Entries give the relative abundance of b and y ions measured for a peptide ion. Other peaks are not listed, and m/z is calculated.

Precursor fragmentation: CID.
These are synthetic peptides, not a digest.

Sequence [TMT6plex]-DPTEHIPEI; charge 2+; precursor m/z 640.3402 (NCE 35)
345.1971 (5) <b_1>
358.1973 (49) <y_3>
405.2032 (16) <b_5^2>
461.7452 (13) <b_6^2>
471.2813 (3) <y_4>
510.2716 (4) <b_7^2>
574.7929 (16) <b_8^2>
608.3402 (3) <y_5>
672.3402 (6) <b_4>
809.3991 (14) <b_5>
922.4832 (100) <b_6>
935.4833 (3) <y_8>

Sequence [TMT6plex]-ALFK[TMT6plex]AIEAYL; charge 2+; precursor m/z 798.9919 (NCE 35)
295.1652 (2) <y_2>
301.2073 (4) <b_1>
414.2914 (7) <b_2>
495.2449 (23) <y_4>
551.8730 (37) <b_6^2>
561.3598 (4) <b_3>
616.3943 (79) <b_7^2>
648.8919 (3) <y_9^2>
651.9129 (93) <b_8^2>
679.3661 (1) <y_6>
733.4446 (100) <b_9^2>
918.6177 (4) <b_4>
989.6548 (4) <b_5>
1036.6240 (5) <y_7>
1102.7389 (5) <b_6>
1183.6924 (6) <y_8>
1231.7815 (2) <b_7>
1296.7765 (5) <y_9>
1302.8186 (3) <b_8>

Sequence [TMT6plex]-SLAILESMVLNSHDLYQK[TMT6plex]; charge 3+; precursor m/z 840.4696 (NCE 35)
252.6708 (3) <y_2^2>
317.2022 (8) <b_1>
376.2757 (92) <y_1>
430.2863 (11) <b_2>
448.2580 (3) <y_5^2>
501.3234 (21) <b_3>
504.3343 (32) <y_2>
516.7874 (18) <y_6^2>
560.3034 (24) <y_7^2>
614.4075 (45) <b_4>
617.3249 (13) <y_8^2>
667.3976 (71) <y_3>
673.8669 (16) <y_9^2>
723.4011 (18) <y_10^2>
727.4915 (39) <b_5>
780.4817 (68) <y_4>
788.9214 (26) <y_11^2>
812.9501 (47) <b_13^2>
832.4374 (29) <y_12^2>
856.5341 (37) <b_6>
870.4636 (100) <b_14^2>
895.5087 (61) <y_5>
896.9587 (39) <y_13^2>
927.0056 (39) <b_15^2>
943.5662 (24) <b_7>
953.5007 (13) <y_14^2>
1008.5373 (37) <b_16^2>
1010.0427 (21) <y_15^2>
1032.5675 (37) <y_6>
1045.5613 (8) <y_16^2>
1072.5667 (29) <b_17^2>
1074.6067 (21) <b_8>
1102.1034 (5) <y_17^2>
1119.5996 (24) <y_7>
1173.6750 (50) <b_9>
1233.6425 (26) <y_8>
1286.7592 (26) <b_10>
1346.7266 (11) <y_9>
1400.8020 (5) <b_11>
1445.7950 (3) <y_10>
1487.8341 (5) <b_12>

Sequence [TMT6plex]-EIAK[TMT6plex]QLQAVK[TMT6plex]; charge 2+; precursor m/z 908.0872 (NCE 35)
359.2128 (23) <b_1>
376.2757 (77) <y_1>
472.2969 (18) <b_2>
475.3441 (35) <y_2>
514.8289 (3) <b_5^2>
543.3340 (14) <b_3>
546.3813 (40) <y_3>
571.3709 (9) <b_6^2>
635.4002 (33) <b_7^2>
636.9238 (17) <y_7^2>
670.9188 (60) <b_8^2>
672.4424 (17) <y_8^2>
674.4398 (34) <y_4>
720.4529 (52) <b_9^2>
728.9844 (100) <y_9^2>
787.5239 (38) <y_5>
900.5919 (22) <b_4>
915.5825 (17) <y_6>
1028.6505 (41) <b_5>
1141.7345 (37) <b_6>
1269.7931 (54) <b_7>
1272.8403 (23) <y_7>
1340.8302 (56) <b_8>
1343.8774 (27) <y_8>
1439.8987 (90) <b_9>
1456.9615 (20) <y_9>

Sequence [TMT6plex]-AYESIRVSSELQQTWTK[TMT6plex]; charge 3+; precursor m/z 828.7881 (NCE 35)
301.2073 (6) <b_1>
376.2757 (32) <y_1>
446.7581 (1) <y_5^2>
464.2707 (7) <b_2>
475.2689 (9) <b_6^2>
477.3234 (29) <y_2>
510.7874 (6) <y_6^2>
524.8030 (1) <b_7^2>
567.3295 (3) <y_7^2>
568.3191 (3) <b_8^2>
593.3132 (18) <b_3>
611.8351 (4) <b_9^2>
631.8508 (4) <y_8^2>
663.4027 (44) <y_3>
675.3668 (3) <y_9^2>
676.3564 (44) <b_10^2>
680.3453 (21) <b_4>
718.8828 (7) <y_10^2>
732.8984 (34) <b_11^2>
764.4504 (46) <y_4>
768.4170 (43) <y_11^2>
793.4293 (99) <b_5>
796.9277 (100) <b_12^2>
846.4675 (15) <y_12^2>
860.9570 (29) <b_13^2>
892.5090 (19) <y_5>
903.0096 (21) <y_13^2>
911.4808 (40) <b_14^2>
946.5256 (32) <y_14^2>
949.5305 (6) <b_6>
1004.5205 (24) <b_15^2>
1011.0469 (10) <y_15^2>
1020.5676 (16) <y_6>
1048.5989 (3) <b_7>
1055.0443 (12) <b_16^2>
1092.5785 (35) <y_16^2>
1133.6516 (18) <y_7>
1135.6309 (6) <b_8>
1222.6630 (1) <b_9>
1262.6942 (3) <y_8>
1349.7262 (3) <y_9>
1351.7056 (6) <b_10>
1436.7583 (4) <y_10>
1464.7896 (6) <b_11>
1535.8267 (3) <y_11>
1592.8481 (6) <b_12>
1720.9067 (1) <b_13>